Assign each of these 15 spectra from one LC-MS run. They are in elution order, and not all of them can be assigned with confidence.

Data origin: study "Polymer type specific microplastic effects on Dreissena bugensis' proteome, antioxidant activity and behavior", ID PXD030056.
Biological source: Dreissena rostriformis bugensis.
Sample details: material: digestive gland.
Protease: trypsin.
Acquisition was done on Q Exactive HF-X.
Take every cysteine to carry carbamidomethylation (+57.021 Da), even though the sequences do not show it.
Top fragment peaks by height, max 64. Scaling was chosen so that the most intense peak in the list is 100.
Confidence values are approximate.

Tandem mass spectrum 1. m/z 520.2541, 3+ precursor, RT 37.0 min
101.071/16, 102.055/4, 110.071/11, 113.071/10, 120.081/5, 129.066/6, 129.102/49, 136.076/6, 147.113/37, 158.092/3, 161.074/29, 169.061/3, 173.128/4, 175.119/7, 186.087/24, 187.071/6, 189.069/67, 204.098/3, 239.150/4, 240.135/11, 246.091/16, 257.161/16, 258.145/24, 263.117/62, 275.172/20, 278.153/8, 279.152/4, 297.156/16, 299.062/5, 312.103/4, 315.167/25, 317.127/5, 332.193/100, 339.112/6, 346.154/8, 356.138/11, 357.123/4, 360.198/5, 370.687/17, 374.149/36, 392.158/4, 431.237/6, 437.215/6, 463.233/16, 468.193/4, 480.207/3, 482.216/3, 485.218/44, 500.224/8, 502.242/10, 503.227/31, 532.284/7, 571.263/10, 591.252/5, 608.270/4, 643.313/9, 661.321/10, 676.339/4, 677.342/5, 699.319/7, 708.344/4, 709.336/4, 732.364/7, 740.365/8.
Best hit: HAFSGAQQAETAANR [90%]
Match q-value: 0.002
From protein: F-actin cross-linking protein (DPMN_090261, A0A9D4KXE1)
Matched peaks: imm Q at 101.071, imm E at 102.055, imm H at 110.071, imm F at 120.081, y1-NH3 at 158.092, y1 at 175.119, y3 at 360.198, y4 at 431.237, b5-H2O at 482.216, b5 at 500.224, y5 at 532.284, b6 at 571.263, y6-H2O at 643.313, y6 at 661.321, b7 at 699.319, y7 at 732.364

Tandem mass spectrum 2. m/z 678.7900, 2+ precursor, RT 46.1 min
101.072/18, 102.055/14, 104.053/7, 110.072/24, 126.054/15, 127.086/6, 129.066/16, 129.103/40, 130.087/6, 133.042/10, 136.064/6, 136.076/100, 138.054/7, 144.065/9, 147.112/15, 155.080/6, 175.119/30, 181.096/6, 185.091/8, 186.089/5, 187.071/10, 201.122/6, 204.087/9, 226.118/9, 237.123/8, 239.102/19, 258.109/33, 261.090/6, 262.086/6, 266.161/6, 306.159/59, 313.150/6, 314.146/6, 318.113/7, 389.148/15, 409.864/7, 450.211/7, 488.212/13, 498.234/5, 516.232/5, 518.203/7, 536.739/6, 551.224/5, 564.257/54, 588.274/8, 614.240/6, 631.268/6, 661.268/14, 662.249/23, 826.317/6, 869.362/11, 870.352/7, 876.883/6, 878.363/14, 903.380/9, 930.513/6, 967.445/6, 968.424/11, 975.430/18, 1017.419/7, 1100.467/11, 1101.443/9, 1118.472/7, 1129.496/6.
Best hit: AGEMVDKGDNTYG [99%]
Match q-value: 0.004
From protein: Sterol carrier protein 2 (DPMN_105058, A0A9D4HAW7)
Matched peaks: a2 at 101.072, imm E at 102.055, imm M at 104.053, b2 at 129.066, imm Y at 136.076, y2 at 239.102, b3 at 258.109, b4 at 389.148, b5 at 488.212, b11-NH3 2+ at 551.224, y8 at 869.362, b9 at 903.380, y9 at 968.424, b10 at 1017.419, b11-H2O at 1100.467, b11-NH3 at 1101.443, b11 at 1118.472

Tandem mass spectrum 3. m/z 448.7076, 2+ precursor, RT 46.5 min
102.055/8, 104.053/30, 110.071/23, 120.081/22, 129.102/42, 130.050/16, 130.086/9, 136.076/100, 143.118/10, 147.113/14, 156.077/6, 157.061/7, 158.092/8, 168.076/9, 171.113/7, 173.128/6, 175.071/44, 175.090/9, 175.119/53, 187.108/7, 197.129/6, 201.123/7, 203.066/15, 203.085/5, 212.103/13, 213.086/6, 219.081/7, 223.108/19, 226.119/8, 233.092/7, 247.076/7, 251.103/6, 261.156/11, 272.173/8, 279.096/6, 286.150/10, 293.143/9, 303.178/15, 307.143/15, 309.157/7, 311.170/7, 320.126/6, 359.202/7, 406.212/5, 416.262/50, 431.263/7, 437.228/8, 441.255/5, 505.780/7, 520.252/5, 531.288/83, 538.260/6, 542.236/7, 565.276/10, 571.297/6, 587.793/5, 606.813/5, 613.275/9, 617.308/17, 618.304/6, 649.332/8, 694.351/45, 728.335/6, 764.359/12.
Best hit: DSYDLQR [99%]
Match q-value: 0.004
Matched peaks: imm Y at 136.076, y1-NH3 at 158.092, a2 at 175.071, y1 at 175.119, b2 at 203.066, SY-CO internal at 223.108, SY-H2O internal at 233.092, SY internal at 251.103, YD internal at 279.096, y2-NH3 at 286.150, y2 at 303.178, y3 at 416.262, y4 at 531.288, y5 at 694.351, y6-NH3 at 764.359

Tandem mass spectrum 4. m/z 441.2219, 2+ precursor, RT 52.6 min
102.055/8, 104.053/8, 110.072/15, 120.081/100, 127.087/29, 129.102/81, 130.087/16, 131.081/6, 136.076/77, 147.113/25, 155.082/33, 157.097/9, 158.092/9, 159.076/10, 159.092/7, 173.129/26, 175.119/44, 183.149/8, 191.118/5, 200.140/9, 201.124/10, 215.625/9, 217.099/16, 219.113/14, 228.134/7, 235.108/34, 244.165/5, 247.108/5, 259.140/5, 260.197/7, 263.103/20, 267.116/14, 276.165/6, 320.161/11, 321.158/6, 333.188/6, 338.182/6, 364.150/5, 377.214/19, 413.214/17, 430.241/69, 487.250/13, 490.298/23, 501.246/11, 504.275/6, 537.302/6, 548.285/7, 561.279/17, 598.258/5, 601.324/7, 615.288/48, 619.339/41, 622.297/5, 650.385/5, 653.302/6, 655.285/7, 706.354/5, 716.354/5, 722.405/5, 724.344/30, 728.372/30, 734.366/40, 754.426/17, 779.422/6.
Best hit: GVYMPGTR selected as M+1 [99%]
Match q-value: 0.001
From protein: K Homology domain-containing protein (DPMN_093923, A0A9D4L6N8)
Matched peaks: imm M at 104.053, a2 at 129.102, imm Y at 136.076, b2 at 157.097, y1-NH3 at 158.092, y1 at 175.119, y4 2+ at 215.625, y2-NH3 at 259.140, y2 at 276.165, b3 at 320.161, y3 at 333.188, y4-NH3 at 413.214, y4 at 430.241, y5 at 561.279, y6 at 724.344

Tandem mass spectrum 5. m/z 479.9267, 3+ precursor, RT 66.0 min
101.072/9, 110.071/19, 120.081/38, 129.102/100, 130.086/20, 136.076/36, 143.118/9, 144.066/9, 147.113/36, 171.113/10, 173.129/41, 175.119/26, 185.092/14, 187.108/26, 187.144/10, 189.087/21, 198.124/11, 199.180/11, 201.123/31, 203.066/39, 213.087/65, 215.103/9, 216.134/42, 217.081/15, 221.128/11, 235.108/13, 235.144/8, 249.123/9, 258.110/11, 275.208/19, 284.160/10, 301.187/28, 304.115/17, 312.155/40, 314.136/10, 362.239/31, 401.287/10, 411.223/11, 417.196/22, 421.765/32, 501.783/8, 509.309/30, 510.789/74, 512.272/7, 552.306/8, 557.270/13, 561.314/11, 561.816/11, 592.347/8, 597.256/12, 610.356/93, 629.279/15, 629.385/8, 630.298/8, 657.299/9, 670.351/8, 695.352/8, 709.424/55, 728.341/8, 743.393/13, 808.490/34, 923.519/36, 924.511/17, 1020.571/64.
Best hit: LSDTPDVVTFSKK selected as M+1 [99%]
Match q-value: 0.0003
Matched peaks: imm F at 120.081, y1-H2O at 129.102, y1-NH3 at 130.086, y1 at 147.113, a2 at 173.129, PD-CO internal at 185.092, DV-CO internal at 187.108, DT-CO internal at 189.087, SK-H2O internal at 198.124, b2 at 201.123, SD internal at 203.066, PD internal at 213.087, DV internal at 215.103, SK internal at 216.134, DT internal at 217.081, TF-CO internal at 221.128, FS internal at 235.108, TF internal at 249.123, y2 at 275.208, SDT internal at 304.115, PDV internal at 312.155, DTP internal at 314.136, y3 at 362.239, PDVV internal at 411.223, b4 at 417.196, y9-H2O 2+ at 501.783, y4 at 509.309, y9 2+ at 510.789, PDVVT internal at 512.272, y10-H2O 2+ at 552.306, y10 2+ at 561.314, y10 2+ M+1 at 561.816, y5-H2O at 592.347, y5 at 610.356, b6 at 629.279, y6 at 709.424, b7 at 728.341, y7 at 808.490, y8 at 923.519, y9 at 1020.571

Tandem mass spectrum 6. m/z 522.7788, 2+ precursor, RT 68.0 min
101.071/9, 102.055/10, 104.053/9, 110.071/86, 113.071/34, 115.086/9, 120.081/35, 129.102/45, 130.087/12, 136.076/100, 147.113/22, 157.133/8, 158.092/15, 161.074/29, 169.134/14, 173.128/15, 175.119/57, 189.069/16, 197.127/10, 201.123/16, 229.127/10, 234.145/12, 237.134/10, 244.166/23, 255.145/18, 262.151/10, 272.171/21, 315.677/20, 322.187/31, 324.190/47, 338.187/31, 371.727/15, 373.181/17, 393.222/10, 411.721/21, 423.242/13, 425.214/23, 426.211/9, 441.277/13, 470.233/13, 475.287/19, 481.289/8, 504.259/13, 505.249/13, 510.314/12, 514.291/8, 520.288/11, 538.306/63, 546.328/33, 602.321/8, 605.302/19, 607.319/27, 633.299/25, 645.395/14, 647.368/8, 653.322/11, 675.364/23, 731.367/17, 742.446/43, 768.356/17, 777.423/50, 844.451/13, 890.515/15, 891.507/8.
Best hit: GMNPVAGLASK [99%]
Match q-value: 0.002
From protein: Cytochrome c oxidase subunit 4 (DPMN_175870, A0A9D4E7E2)
Matched peaks: imm M at 104.053, y1-H2O at 129.102, y1-NH3 at 130.087, y1 at 147.113, a2 at 161.074, b2 at 189.069, y2 at 234.145, y8 2+ at 371.727, y5 at 475.287, y6 at 546.328, y7 at 645.395, y8 at 742.446

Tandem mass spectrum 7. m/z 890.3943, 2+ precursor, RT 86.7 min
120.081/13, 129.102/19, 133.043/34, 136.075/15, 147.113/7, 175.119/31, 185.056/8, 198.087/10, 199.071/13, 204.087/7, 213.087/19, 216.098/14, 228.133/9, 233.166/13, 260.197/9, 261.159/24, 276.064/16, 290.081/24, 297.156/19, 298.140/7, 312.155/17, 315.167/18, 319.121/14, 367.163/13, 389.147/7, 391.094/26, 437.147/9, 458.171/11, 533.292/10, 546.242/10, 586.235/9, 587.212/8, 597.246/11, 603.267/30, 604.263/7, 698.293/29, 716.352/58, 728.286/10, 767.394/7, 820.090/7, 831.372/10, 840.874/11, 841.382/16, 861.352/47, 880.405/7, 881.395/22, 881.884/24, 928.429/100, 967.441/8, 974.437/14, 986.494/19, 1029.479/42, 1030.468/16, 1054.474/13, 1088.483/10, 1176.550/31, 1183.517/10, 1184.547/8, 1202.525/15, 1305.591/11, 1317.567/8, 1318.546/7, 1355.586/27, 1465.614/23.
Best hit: VPDIGDESSSFEEVNR [90%]
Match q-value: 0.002
From protein: DnaJ homolog subfamily C member 2 (DPMN_004289, A0A9D4MQJ7)
Matched peaks: imm F at 120.081, y1 at 175.119, b3 at 312.155, y15 2+ at 840.874, y15 2+ M+1 at 841.382, y7 at 880.405, parent-H2O 2+ at 881.395, parent-NH3 2+ at 881.884, y8 at 967.441, y9 at 1054.474, y10 at 1183.517, y12 at 1355.586

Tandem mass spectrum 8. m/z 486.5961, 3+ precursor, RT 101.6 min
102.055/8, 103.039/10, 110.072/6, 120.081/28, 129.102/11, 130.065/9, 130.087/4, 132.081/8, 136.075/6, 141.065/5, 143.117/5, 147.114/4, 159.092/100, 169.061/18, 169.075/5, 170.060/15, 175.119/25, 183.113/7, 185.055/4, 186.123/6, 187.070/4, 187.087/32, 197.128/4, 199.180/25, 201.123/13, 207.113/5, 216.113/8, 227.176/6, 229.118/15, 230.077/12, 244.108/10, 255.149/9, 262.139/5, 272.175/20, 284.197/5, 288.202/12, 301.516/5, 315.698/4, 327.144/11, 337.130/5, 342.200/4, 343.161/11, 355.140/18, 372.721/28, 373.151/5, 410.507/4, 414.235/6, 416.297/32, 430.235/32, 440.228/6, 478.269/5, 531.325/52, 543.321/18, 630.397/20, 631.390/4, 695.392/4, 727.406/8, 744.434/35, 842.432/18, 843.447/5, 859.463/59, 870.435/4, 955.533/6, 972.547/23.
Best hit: EGWILDNVDKIR [99%]
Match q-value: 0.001
From protein: Proline iminopeptidase (DPMN_057837, A0A9D4HFD0)
Matched peaks: a1 at 102.055, imm W at 159.092, b2-H2O at 169.061, y1 at 175.119, b2 at 187.070, IL-CO internal at 199.180, LD-CO internal at 201.123, GW-CO internal at 216.113, IL internal at 227.176, LD internal at 229.118, DN internal at 230.077, GW internal at 244.108, y2 at 288.202, y5 2+ at 315.698, ILD internal at 342.200, LDN internal at 343.161, b3-H2O at 355.140, y6 2+ at 372.721, b3 at 373.151, y3 at 416.297, y7 2+ at 430.235, y8-NH3 2+ at 478.269, y4 at 531.325, y9 2+ at 543.321, y5 at 630.397, y6-NH3 at 727.406, y6 at 744.434, y7-NH3 at 842.432, y7 at 859.463, y8 at 972.547

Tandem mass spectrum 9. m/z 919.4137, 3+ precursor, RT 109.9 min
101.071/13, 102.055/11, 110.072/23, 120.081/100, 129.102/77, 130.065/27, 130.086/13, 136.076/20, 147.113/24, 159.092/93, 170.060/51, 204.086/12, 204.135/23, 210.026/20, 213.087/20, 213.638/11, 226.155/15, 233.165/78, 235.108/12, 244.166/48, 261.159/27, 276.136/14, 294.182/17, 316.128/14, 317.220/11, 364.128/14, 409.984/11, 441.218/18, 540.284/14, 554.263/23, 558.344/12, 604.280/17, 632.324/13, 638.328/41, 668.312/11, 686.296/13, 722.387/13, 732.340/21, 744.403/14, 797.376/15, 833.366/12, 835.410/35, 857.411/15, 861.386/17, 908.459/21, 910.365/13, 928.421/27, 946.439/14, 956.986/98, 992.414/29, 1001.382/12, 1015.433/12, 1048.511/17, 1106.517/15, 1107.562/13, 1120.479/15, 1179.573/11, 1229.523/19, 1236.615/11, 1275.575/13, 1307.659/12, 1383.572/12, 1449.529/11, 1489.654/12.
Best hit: FLACSTH[+15.9949]LGGTNVDFQMEQYM[+15.9949]FK [70%]; alternatively none of these [30%]
Matched peaks: imm Q at 101.071, imm E at 102.055, imm H at 110.072, imm F at 120.081, y1-H2O at 129.102, y1-NH3 at 130.086, imm Y at 136.076, y1 at 147.113, a2 at 233.165, b2 at 261.159, y2 at 294.182, y3 at 441.218, y4-CH4SO at 540.284, y4 at 604.280, y5 at 732.340, b7 at 833.366, y6 at 861.386, b8-H2O at 928.421, b8 at 946.439, y7 at 992.414, y8 at 1120.479, b12 at 1275.575, b14 at 1489.654

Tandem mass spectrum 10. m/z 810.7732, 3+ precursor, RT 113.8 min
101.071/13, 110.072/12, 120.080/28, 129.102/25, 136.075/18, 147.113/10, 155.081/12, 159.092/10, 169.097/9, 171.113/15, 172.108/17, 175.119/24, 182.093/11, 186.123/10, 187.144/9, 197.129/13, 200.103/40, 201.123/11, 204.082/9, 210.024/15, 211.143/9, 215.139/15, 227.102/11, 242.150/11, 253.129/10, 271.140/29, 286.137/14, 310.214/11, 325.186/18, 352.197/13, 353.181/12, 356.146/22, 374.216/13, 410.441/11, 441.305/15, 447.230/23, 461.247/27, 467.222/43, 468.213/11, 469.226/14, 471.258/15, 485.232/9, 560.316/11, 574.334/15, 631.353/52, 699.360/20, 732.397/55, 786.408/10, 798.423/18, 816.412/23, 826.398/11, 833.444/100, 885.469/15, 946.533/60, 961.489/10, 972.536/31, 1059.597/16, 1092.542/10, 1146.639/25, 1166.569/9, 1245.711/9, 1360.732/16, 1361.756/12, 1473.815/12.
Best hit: QAAVDPSTGKIDVSILTTGISGAAR selected as M+2 [99%]
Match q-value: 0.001
From protein: DNA replication licensing factor MCM4 (DPMN_179820, A0A9D4EHU2)
Matched peaks: a1 at 101.071, AV internal at 171.113, a2 at 172.108, y1 at 175.119, b2-H2O at 182.093, GK internal at 186.123, LT-CO internal at 187.144, LT-H2O internal at 197.129, b2 at 200.103, SI internal at 201.123, LT internal at 215.139, AAV internal at 242.150, b3-H2O at 253.129, b3 at 271.140, AVD internal at 286.137, b4-H2O at 352.197, b4-NH3 at 353.181, y4 at 374.216, y5 at 461.247, b5-H2O at 467.222, b5-NH3 at 468.213, PSTGK internal at 471.258, b5 at 485.232, y6 at 574.334, y7 at 631.353, y8 at 732.397, b16 2+ at 798.423, y9-NH3 at 816.412, y9 at 833.444, y10 at 946.533, y20 2+ at 972.536, y11 at 1059.597, y12 at 1146.639, b12-NH3 at 1166.569, y13 at 1245.711, y14 at 1360.732, y15 at 1473.815

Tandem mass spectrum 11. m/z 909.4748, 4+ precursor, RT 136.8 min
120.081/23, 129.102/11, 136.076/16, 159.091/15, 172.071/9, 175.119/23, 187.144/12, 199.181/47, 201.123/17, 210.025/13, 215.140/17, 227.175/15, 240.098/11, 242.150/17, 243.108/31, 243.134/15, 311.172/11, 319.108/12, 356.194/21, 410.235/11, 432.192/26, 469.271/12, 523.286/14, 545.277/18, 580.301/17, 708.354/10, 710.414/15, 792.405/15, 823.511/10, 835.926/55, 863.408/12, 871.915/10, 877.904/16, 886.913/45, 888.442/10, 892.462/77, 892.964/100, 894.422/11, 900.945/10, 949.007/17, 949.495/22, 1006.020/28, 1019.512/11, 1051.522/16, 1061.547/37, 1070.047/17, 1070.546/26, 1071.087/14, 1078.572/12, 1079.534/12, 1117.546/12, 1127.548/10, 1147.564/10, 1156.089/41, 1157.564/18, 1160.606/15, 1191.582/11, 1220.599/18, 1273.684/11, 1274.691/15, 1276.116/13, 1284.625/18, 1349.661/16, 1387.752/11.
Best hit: LINGALAGLLEQEGDQNIISNENLEGQFHALRR selected as M+2 [90%]
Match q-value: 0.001
From protein: J domain-containing protein (DPMN_061589, A0A9D4C7B0)
Matched peaks: imm F at 120.081, y1 at 175.119, a2 at 199.181, b2 at 227.175, GAL internal at 242.150, NGA internal at 243.108, QNI internal at 356.194, b5 at 469.271, b8 at 710.414, y13 2+ at 792.405, b9 at 823.511, y14 2+ at 835.926, y15 2+ at 892.462, y15 2+ M+1 at 892.964, y16 2+ at 949.007, y17 2+ at 1006.020, y18-NH3 2+ at 1061.547, y18 2+ at 1070.047, y18 2+ M+1 at 1070.546, y19 2+ at 1127.548, y20-NH3 2+ at 1147.564, y20 2+ at 1156.089, y21 2+ at 1220.599, y22-NH3 2+ at 1276.116, y22 2+ at 1284.625

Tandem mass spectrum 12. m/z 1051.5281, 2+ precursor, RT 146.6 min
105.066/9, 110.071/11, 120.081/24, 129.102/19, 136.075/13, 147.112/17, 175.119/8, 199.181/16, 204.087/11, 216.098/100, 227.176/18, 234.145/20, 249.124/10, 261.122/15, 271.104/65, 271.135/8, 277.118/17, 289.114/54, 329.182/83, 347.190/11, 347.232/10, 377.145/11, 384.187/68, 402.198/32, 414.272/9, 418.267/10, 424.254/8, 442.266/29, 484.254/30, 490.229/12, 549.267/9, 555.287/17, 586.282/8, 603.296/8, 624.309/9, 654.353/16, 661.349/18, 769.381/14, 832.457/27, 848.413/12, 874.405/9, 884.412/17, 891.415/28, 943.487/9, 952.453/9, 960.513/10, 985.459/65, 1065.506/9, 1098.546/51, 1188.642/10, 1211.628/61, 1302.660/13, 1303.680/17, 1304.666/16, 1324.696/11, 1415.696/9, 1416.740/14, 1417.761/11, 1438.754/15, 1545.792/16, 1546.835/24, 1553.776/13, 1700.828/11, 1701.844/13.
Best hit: [+43.0058]-SGTIFDNILITDDVAHAEK [80%]; alternatively none of these [20%]
Matched peaks: imm H at 110.071, imm F at 120.081, y1-H2O at 129.102, y1 at 147.112, IL-CO internal at 199.181, IL internal at 227.176, a3 at 261.122, b3-H2O at 271.104, b3 at 289.114, y3-H2O at 329.182, y3 at 347.190, FDN internal at 377.145, b4-H2O at 384.187, b4 at 402.198, y4 at 484.254, IFDN internal at 490.229, b5 at 549.267, y5 at 555.287, y6 at 654.353, y7 at 769.381, b8-NH3 at 874.405, y8 at 884.412, b8 at 891.415, y9 at 985.459, y10 at 1098.546, y11 at 1211.628, y12 at 1324.696, y13 at 1438.754, y14 at 1553.776, y15 at 1700.828, y15 M+1 at 1701.844

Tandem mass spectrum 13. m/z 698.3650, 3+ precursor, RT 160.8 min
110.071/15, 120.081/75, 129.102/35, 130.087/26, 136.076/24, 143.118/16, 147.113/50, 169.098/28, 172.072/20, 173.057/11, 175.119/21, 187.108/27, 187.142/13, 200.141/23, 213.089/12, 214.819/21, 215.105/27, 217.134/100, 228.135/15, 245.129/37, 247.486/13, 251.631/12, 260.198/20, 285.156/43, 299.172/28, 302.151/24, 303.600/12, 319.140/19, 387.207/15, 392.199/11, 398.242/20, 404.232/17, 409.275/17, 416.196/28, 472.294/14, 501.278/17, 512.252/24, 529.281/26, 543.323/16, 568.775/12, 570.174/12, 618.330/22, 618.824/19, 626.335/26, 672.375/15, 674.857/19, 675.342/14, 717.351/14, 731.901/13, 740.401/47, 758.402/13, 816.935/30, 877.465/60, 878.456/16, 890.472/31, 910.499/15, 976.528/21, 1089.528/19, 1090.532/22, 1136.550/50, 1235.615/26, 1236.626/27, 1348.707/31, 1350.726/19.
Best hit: VDPFGNILVCVHGFEFLK selected as M+2 [99%]
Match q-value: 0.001
From protein: Cytosolic purine 5'-nucleotidase (DPMN_164381, A0A9D4ITP3)
Matched peaks: imm H at 110.071, imm F at 120.081, y1-H2O at 129.102, y1-NH3 at 130.087, y1 at 147.113, a2 at 187.108, b2 at 215.105, y2 at 260.198, GNI internal at 285.156, PFG internal at 302.151, FGN internal at 319.140, GNIL internal at 398.242, PFGN internal at 416.196, PFGNI internal at 529.281, y9 2+ at 568.775, y16 3+ at 626.335, y11 2+ at 674.857, y6 at 740.401, y14 2+ at 816.935, y7 at 877.465, y15 2+ at 890.472, y8 at 976.528, y9 at 1136.550, y10 at 1235.615, y10 M+1 at 1236.626, y11 at 1348.707

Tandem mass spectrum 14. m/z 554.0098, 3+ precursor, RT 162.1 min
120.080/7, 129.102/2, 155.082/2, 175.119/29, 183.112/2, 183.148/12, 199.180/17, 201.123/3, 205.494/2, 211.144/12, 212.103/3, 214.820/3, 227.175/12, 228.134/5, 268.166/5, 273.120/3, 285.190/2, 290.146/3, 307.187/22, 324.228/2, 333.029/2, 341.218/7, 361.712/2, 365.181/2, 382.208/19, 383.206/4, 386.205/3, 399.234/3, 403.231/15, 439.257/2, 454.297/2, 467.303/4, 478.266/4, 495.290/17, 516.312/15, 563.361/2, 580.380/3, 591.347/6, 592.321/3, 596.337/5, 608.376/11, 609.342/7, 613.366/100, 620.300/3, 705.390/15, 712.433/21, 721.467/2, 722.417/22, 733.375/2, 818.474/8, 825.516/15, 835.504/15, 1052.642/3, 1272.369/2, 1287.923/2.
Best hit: no reliable match

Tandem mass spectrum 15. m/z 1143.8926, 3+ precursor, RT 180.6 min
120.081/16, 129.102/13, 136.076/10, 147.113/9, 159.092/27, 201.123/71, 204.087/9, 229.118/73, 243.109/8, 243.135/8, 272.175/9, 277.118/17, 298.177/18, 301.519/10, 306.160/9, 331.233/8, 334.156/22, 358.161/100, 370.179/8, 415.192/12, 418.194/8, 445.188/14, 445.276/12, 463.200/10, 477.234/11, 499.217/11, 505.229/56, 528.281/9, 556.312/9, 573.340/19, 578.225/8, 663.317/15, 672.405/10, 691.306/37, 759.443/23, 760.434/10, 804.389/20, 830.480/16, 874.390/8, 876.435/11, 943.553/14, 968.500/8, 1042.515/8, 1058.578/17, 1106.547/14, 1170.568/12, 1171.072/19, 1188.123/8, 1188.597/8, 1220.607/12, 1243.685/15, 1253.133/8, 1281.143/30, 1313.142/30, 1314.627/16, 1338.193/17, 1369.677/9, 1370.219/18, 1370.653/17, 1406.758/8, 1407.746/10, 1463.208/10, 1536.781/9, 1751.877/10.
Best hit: DIEFWLGEVEQM[+15.9949]LASEEYGKDLASVQNLAK selected as M+1 [98%]
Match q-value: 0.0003
Matched peaks: imm F at 120.081, y1-H2O at 129.102, imm Y at 136.076, y1 at 147.113, imm W at 159.092, a2 at 201.123, b2 at 229.118, QN internal at 243.109, IE internal at 243.135, EF internal at 277.118, FW-CO internal at 306.160, y3 at 331.233, FW internal at 334.156, b3 at 358.161, EFW-H2O internal at 445.188, y4 at 445.276, EFW internal at 463.200, a4 at 477.234, b4 at 505.229, y5-NH3 at 556.312, y5 at 573.340, a5 at 663.317, y6 at 672.405, b5 at 691.306, y7 at 759.443, b6 at 804.389, y8 at 830.480, y16 2+ at 876.435, y9 at 943.553, y18 2+ at 968.500, y10 at 1058.578, y21 2+ at 1170.568, y21 2+ M+1 at 1171.072, y12 at 1243.685, y24-CH4SO 2+ at 1281.143, y24 2+ at 1313.142, y25 2+ at 1369.677, y13 at 1406.758, y16 at 1751.877